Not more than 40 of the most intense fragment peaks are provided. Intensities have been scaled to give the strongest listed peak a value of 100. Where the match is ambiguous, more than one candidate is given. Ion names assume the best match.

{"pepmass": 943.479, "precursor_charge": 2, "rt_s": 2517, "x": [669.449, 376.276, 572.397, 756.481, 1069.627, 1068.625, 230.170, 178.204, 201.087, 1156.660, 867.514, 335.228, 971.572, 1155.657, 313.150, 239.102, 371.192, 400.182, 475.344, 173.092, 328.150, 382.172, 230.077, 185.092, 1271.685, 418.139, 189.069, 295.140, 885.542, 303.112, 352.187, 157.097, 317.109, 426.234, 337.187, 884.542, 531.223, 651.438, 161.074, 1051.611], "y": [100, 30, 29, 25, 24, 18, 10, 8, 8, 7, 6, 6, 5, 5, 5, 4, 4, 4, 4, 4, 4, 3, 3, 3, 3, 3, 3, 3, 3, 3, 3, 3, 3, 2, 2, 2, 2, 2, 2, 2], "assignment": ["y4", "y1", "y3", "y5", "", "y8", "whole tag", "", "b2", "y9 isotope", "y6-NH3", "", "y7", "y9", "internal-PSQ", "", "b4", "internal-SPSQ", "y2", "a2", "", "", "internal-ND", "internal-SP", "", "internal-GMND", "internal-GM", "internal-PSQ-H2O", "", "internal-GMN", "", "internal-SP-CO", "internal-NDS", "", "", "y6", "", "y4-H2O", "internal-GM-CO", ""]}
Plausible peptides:
#1 AELGMNDSPSQSPPVK(tmt) | 99%
Modified residues: a TMT 6/10/11-plex tag on K16
Calculated mass: 1884.9454 Da
Share of listed intensity explained: 82%
Bond coverage: 11 of 15
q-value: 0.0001
Precursor neutral mass: 1884.943 Da

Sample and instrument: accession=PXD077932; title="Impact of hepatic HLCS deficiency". Origin (species): Mus musculus. Conditions of this sample: run type: fraction series; material: liver; genotype: Hlcs floxed; time: 24 h fasted; tmt mix: eGFP-injected control and iCre-injected Hlcs liver knockout; fraction: 8. Digestion: trypsin. Fragmentation was carried out by HCD, with Orbitrap Fusion Lumos as the instrument.